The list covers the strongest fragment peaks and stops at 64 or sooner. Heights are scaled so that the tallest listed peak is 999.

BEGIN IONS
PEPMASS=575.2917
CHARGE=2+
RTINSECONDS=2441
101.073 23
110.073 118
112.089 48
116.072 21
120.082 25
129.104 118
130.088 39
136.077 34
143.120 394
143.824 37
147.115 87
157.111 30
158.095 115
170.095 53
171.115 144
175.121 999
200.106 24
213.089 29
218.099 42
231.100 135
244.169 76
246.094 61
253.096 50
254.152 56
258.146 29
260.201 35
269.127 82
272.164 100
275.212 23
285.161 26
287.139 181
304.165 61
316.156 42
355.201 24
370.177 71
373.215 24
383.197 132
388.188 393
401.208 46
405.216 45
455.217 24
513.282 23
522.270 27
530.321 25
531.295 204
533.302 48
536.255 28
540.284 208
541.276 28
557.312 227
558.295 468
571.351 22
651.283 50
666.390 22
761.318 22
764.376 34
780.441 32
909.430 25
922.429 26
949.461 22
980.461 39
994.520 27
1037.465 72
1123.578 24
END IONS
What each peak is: 175.121 [y1 +R], 304.165 [y2 +E], 405.216 [y3 +T], 536.255 [y4 +M], 651.283 [y5 +D], 764.376 [y6 +L], 922.429 [y8 +GT], 285.161 [b3 +LNG], 157.111 [y1-H2O], 158.095 [y1-NH3], 287.139 [y2-NH3], 388.188 [y3-NH3], 254.152 [GTL-H2O internal], 272.164 [GTL internal], 112.089 [immonium R-NH3]
Ranking:
1. LNGTLDMTER	0.99
Mods: none; Backbone bonds with an ion: 8 of 9; Neutral mass: 1148.569 Da; Residues the ladder does not order: L1-N2

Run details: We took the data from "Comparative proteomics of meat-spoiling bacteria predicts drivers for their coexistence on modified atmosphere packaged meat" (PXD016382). Sample details: material: bacterial cells; medium: meat simulation medium; time: exponential growth phase. The protease used was trypsin. These are HCD spectra acquired on Q Exactive HF-X.